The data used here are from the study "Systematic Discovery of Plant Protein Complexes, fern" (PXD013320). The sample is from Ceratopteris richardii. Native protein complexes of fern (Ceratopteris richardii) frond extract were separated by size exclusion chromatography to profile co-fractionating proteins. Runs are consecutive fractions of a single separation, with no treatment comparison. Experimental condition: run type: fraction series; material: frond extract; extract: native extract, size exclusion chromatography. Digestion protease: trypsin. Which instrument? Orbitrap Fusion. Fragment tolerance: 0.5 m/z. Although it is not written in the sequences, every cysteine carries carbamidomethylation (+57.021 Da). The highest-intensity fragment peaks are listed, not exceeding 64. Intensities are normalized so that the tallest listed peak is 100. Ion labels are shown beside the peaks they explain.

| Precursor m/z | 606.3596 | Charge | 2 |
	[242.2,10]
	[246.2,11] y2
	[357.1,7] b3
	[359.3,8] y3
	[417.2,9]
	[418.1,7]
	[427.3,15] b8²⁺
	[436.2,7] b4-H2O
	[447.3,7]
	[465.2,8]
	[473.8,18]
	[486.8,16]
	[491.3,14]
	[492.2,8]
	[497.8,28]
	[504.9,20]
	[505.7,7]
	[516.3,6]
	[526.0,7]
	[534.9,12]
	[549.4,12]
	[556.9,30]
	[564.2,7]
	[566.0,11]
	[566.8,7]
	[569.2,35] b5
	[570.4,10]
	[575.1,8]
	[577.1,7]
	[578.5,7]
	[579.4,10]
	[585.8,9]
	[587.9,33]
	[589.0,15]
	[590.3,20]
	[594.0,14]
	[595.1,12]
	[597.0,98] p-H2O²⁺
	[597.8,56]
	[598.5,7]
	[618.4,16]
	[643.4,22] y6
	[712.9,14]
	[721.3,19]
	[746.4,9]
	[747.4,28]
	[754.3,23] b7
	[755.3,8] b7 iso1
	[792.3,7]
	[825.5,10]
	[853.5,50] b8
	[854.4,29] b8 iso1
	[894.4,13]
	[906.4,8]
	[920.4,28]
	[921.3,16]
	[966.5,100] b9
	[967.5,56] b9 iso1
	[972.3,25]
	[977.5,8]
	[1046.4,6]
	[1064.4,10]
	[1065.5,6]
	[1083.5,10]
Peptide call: RVTPDGQVIKV (0.95)
PTMs: none
Molecular formula: C53H94N16O16
Precursor error: +1.1 ppm
Intensity explained: 41%
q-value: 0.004
Protein: GRase (KP509_22G081700, A0A8T2SA43)
Position in protein: 426-436
Order taken from the database: R1-T3, P4-D5, G6-Q7, K10-V11